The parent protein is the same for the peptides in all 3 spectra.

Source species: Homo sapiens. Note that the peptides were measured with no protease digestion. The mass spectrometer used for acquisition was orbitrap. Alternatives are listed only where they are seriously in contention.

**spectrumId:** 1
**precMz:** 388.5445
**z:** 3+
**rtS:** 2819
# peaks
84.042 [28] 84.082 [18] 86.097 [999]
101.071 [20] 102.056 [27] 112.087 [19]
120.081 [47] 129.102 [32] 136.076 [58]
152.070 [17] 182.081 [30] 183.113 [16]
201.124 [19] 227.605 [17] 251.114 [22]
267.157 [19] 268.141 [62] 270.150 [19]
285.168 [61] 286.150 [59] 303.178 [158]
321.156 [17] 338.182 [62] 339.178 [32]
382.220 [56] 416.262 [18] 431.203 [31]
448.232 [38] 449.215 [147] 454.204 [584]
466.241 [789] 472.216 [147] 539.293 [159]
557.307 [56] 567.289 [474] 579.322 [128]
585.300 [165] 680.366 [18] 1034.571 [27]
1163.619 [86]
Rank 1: EARDLIQRY (highly likely, 95%)
Fragment ions: [(86.10, "imm. L/I"), (466.24, "y3"), (454.20, "b4-18"), (567.29, "b5-18"), (585.30, "b5"), (449.22, "y3-17"), (472.22, "b4"), (579.32, "y4"), (1163.62, "precursor"), (338.18, "y2"), (285.17, "QR internal"), (136.08, "imm. Y"), (557.31, "a5"), (448.23, "y3-18"), (339.18, "b3-18"), (182.08, "y1"), (102.06, "a1"), (1034.57, "y8"), (101.07, "imm. Q"), (112.09, "imm. R-17"), (680.37, "b6-18"), (321.16, "y2-17"), (227.61, "b4-18^2+")]

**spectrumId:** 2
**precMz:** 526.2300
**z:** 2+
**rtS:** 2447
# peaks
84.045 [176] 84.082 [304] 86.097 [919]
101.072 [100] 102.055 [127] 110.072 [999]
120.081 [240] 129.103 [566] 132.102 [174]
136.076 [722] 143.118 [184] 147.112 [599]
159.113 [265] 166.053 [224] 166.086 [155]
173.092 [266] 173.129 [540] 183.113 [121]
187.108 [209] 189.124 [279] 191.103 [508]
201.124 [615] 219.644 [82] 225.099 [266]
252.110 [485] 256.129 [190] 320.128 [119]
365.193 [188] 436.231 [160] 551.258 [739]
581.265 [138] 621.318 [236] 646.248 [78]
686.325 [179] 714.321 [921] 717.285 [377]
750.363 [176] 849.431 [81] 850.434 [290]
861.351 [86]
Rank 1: HNIADYM[Oxidation]TA (almost certain, 99%)
Fragment ions: [(110.07, "imm. H"), (714.32, "b6"), (86.10, "imm. L/I"), (551.26, "b5"), (136.08, "imm. Y"), (191.10, "y2"), (252.11, "b2"), (173.09, "y2-18"), (365.19, "b3"), (686.33, "a6"), (436.23, "b4"), (320.13, "y3-18"), (861.35, "b7")]

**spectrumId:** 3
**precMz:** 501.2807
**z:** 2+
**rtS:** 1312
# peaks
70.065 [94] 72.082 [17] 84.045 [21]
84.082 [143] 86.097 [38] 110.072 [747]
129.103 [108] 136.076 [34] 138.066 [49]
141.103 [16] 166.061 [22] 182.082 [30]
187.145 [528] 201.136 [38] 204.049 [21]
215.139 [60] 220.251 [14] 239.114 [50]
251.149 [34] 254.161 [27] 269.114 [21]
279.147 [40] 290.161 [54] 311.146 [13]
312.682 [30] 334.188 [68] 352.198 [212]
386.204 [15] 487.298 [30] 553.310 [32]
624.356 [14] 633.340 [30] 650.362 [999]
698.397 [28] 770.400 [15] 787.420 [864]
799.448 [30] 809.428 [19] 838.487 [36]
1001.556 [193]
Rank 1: TIHPRKSY (almost certain, 99%)
Fragment ions: [(650.36, "y5"), (787.42, "y6"), (110.07, "imm. H"), (187.15, "a2"), (352.20, "b3"), (1001.56, "precursor"), (84.08, "imm. K-17"), (70.07, "imm. P"), (334.19, "b3-18"), (215.14, "b2"), (86.10, "imm. L/I"), (251.15, "IH internal"), (136.08, "imm. Y"), (553.31, "y4"), (633.34, "y5-17"), (182.08, "y1"), (254.16, "PR internal"), (269.11, "y2"), (770.40, "y6-17")]

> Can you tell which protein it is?
Pre-mRNA-processing-splicing factor 8 (PRPF8, Q6P2Q9).